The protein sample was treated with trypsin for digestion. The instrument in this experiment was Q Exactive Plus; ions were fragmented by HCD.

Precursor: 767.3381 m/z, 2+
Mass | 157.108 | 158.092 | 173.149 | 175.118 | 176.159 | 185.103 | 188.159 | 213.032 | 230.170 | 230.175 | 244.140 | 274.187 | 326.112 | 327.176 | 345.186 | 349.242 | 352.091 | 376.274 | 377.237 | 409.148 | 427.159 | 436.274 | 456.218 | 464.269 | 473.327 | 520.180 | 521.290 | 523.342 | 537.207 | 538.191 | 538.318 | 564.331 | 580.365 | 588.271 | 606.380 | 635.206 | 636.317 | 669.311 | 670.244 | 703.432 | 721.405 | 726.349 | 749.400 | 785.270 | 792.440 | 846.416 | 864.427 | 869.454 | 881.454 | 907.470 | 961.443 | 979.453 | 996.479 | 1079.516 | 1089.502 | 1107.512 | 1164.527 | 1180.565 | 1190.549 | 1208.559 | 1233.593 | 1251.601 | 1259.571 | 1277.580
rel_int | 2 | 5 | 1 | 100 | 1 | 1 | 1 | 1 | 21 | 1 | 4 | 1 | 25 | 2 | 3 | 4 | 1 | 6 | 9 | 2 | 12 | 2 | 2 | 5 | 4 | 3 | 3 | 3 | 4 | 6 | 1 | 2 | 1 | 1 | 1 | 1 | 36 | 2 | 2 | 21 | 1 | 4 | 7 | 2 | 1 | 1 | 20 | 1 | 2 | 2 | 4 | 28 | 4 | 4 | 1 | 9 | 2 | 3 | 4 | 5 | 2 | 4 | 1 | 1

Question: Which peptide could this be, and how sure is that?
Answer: {"[TMT6plex]-FSGDLDDQTC[Trioxidation]R": "strong"}

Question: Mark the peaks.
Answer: 175.118 = y1; 636.317 = b4; 979.453 = b7; 326.112 = y2; 230.170 = tag ion; 864.427 = b6; 427.159 = y3; 1107.512 = b8; 377.237 = b1; 749.400 = b5; 538.191 = y4-NH3; 464.269 = b2; 1208.559 = b9; 158.092 = y1-NH3; 349.242 = a1; 1190.549 = b9-H2O; 537.207 = y4-H2O; 1079.516 = a8; 961.443 = b7-H2O; 521.290 = b3; 1180.565 = a9; 436.274 = a2; 670.244 = y5; 157.108 = y1-H2O; 785.270 = y6; 409.148 = y3-H2O; 721.405 = a5; 1089.502 = b8-H2O; 846.416 = b6-H2O

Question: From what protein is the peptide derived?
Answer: Lupus La protein (SSB, P05455), residues 236 to 246.

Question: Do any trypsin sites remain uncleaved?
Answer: None.